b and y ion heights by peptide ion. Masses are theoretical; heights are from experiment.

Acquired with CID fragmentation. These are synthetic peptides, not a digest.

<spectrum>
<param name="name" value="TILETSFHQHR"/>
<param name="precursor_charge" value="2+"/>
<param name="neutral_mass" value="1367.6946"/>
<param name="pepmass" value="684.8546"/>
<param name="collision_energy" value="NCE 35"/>
<mass>215.139 312.178 328.223 406.202 440.236 456.725 457.266 465.240 521.247 529.269 558.313 577.295 597.799 634.331 645.345 724.364 792.414 811.396 912.443 929.473 1041.486 1057.531 1154.570 1194.590</mass>
<RelativeIntensity>6 14 6 2 24 14 9 4 17 4 4 100 6 9 7 21 2 32 45 11 25 12 19 15</RelativeIntensity>
<ann>"b(2)" "y(2)" "b(3)" "y(6)++" "y(3)" "y(7)++" "b(4)" "b(8)++" "y(8)++" "b(9)++" "b(5)" "y(4)" "b(10)++" "y(10)++" "b(6)" "y(5)" "b(7)" "y(6)" "y(7)" "b(8)" "y(8)" "b(9)" "y(9)" "b(10)"</ann>
</spectrum>

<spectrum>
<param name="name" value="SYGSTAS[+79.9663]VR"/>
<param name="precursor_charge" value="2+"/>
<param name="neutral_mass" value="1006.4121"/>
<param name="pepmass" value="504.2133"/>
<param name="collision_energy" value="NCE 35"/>
<mass>175.119 251.103 274.187 307.139 308.124 350.655 379.166 395.156 441.186 460.697 496.204 512.223 567.241 613.271 700.303 757.324 833.308</mass>
<RelativeIntensity>6 37 6 1 10 2 2 8 15 12 34 5 3 18 10 100 3</RelativeIntensity>
<ann>"y(1)" "b(2)" "y(2)" "y(5)++" "b(3)" "y(6)++" "y(7)++" "b(4)" "y(3)" "y(8)++" "b(5)" "y(4)" "b(6)" "y(5)" "y(6)" "y(7)" "b(8)"</ann>
</spectrum>

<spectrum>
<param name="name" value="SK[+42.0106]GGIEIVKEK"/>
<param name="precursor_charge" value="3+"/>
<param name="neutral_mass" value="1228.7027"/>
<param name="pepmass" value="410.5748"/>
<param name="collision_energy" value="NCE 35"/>
<mass>129.576 147.113 258.145 276.155 308.705 315.166 364.203 373.226 404.250 458.279 477.785 485.272 486.790 503.319 542.306 571.843 614.314 616.403 727.398 745.445 826.467</mass>
<RelativeIntensity>1 1 13 1 6 1 4 1 9 3 2 4 100 9 2 5 5 5 2 2 2</RelativeIntensity>
<ann>"b(2)++" "y(1)" "b(2)" "y(2)" "y(5)++" "b(3)" "b(7)++" "y(6)++" "y(3)" "y(8)++" "b(9)++" "b(5)" "y(9)++" "y(4)" "b(10)++" "y(10)++" "b(6)" "y(5)" "b(7)" "y(6)" "b(8)"</ann>
</spectrum>

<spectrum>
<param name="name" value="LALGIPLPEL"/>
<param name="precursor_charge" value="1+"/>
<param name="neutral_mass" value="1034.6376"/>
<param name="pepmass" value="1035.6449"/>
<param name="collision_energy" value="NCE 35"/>
<mass>355.234 358.197 468.318 471.281 565.371 568.334 678.455 681.418 738.440 851.524 904.550 922.561</mass>
<RelativeIntensity>2 38 6 2 23 100 33 4 4 10 14 2</RelativeIntensity>
<ann>"b(4)" "y(3)" "b(5)" "y(4)" "b(6)" "y(5)" "b(7)" "y(6)" "y(7)" "y(8)" "b(9)" "y(9)"</ann>
</spectrum>

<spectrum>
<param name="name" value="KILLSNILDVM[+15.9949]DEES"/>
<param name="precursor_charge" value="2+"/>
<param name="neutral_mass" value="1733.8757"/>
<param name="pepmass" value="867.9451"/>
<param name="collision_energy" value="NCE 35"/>
<mass>355.270 364.135 391.760 468.354 479.162 555.386 626.197 628.868 669.429 686.381 725.266 750.903 782.513 815.424 840.293 895.598 953.377 1010.624 1066.461 1109.693 1180.504 1256.728 1267.536 1371.755 1380.620 1493.704 1500.798</mass>
<RelativeIntensity>6 1 9 14 5 7 36 3 8 7 20 20 56 82 55 100 38 40 9 96 7 33 15 9 10 5 16</RelativeIntensity>
<ann>"b(3)" "y(3)" "b(7)++" "b(4)" "y(4)" "b(5)" "y(5)" "b(11)++" "b(6)" "b(12)++" "y(6)" "b(13)++" "b(7)" "b(14)++" "y(7)" "b(8)" "y(8)" "b(9)" "y(9)" "b(10)" "y(10)" "b(11)" "y(11)" "b(12)" "y(12)" "y(13)" "b(13)"</ann>
</spectrum>

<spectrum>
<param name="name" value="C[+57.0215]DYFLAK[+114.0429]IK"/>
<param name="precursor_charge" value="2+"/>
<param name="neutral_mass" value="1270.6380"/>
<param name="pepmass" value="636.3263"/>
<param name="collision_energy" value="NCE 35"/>
<mass>260.197 276.065 417.266 439.128 498.797 502.335 506.731 556.311 563.273 573.372 586.197 686.456 699.281 770.318 833.524 996.588 1012.456 1111.615 1125.540</mass>
<RelativeIntensity>13 27 4 60 5 52 2 3 3 100 21 87 21 16 73 45 14 3 16</RelativeIntensity>
<ann>"y(2)" "b(2)" "y(6)++" "b(3)" "y(7)++" "y(3)" "b(7)++" "y(8)++" "b(8)++" "y(4)" "b(4)" "y(5)" "b(5)" "b(6)" "y(6)" "y(7)" "b(7)" "y(8)" "b(8)"</ann>
</spectrum>

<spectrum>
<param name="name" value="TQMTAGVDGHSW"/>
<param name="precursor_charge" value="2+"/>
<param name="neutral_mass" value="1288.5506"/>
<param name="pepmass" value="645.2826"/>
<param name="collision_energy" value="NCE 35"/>
<mass>205.097 230.114 292.129 361.154 429.188 462.202 486.210 530.729 533.239 543.238 590.260 594.759 601.237 689.329 700.305 757.326 804.356 828.363 929.411 998.436 1060.452 1085.468</mass>
<RelativeIntensity>2 48 5 18 3 12 15 6 18 11 4 5 56 18 13 85 10 45 59 5 100 4</RelativeIntensity>
<ann>"y(1)" "b(2)" "y(2)" "b(3)" "y(3)" "b(4)" "y(4)" "y(10)++" "b(5)" "b(11)++" "b(6)" "y(11)++" "y(5)" "b(7)" "y(6)" "y(7)" "b(8)" "y(8)" "y(9)" "b(10)" "y(10)" "b(11)"</ann>
</spectrum>

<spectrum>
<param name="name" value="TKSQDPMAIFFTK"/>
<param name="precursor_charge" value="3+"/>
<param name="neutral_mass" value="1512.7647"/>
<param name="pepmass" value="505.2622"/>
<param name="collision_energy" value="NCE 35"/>
<mass>230.150 248.160 271.652 280.637 328.194 329.164 363.713 394.684 395.229 429.233 430.203 445.241 477.760 486.745 535.273 542.297 560.267 599.302 633.813 642.818 655.381 657.320 684.337 706.866 726.419 788.361 857.459 859.398 954.512 972.482</mass>
<RelativeIntensity>6 3 5 6 23 12 20 29 15 4 59 2 60 100 7 67 34 1 6 16 59 14 9 2 86 20 4 16 4 3</RelativeIntensity>
<ann>"b(2)" "y(2)" "y(4)++" "b(5)++" "y(5)++" "b(6)++" "y(6)++" "b(7)++" "y(3)" "y(7)++" "b(8)++" "b(4)" "y(8)++" "b(9)++" "y(9)++" "y(4)" "b(5)" "y(10)++" "b(11)++" "y(11)++" "y(5)" "b(6)" "b(12)++" "y(12)++" "y(6)" "b(7)" "y(7)" "b(8)" "y(8)" "b(9)"</ann>
</spectrum>

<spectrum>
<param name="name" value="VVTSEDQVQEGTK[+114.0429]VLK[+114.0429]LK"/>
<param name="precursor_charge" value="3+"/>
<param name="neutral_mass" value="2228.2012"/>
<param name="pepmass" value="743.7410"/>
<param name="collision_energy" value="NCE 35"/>
<mass>260.197 300.192 478.816 502.335 516.266 529.340 557.851 615.419 622.372 631.293 686.401 714.487 735.936 758.368 759.352 799.965 807.902 857.478 858.420 864.444 922.000 956.625 965.516 985.513 986.479 1016.039 1042.055 1057.673 1065.574 1114.694 1115.521 1273.591</mass>
<RelativeIntensity>2 4 3 8 2 2 6 10 4 3 4 18 7 1 2 6 2 22 15 2 18 3 19 4 5 100 4 2 3 1 1 1</RelativeIntensity>
<ann>"y(2)" "b(3)" "y(6)++" "y(3)" "b(5)" "y(7)++" "y(8)++" "y(4)" "y(9)++" "b(6)" "y(10)++" "y(5)" "y(11)++" "b(13)++" "b(7)" "y(12)++" "b(14)++" "y(13)++" "b(8)" "b(15)++" "y(14)++" "y(6)" "y(15)++" "b(16)++" "b(9)" "y(16)++" "b(17)++" "y(7)" "y(17)++" "y(8)" "b(10)" "b(12)"</ann>
</spectrum>

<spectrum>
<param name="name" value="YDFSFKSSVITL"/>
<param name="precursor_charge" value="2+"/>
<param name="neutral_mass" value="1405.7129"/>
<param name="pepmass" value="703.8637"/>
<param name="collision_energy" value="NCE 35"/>
<mass>233.150 279.098 346.234 374.234 426.166 445.302 513.198 531.251 532.334 564.819 587.793 619.366 622.332 638.316 660.266 747.461 788.361 875.393 894.529 962.425 981.562 1061.494 1128.630 1174.578 1275.626</mass>
<RelativeIntensity>26 5 7 4 5 8 5 2 4 11 16 5 3 68 20 15 9 3 11 6 10 31 11 100 5</RelativeIntensity>
<ann>"y(2)" "b(2)" "y(3)" "y(7)++" "b(3)" "y(4)" "b(4)" "b(9)++" "y(5)" "y(10)++" "b(10)++" "y(6)" "y(11)++" "b(11)++" "b(5)" "y(7)" "b(6)" "b(7)" "y(8)" "b(8)" "y(9)" "b(9)" "y(10)" "b(10)" "b(11)"</ann>
</spectrum>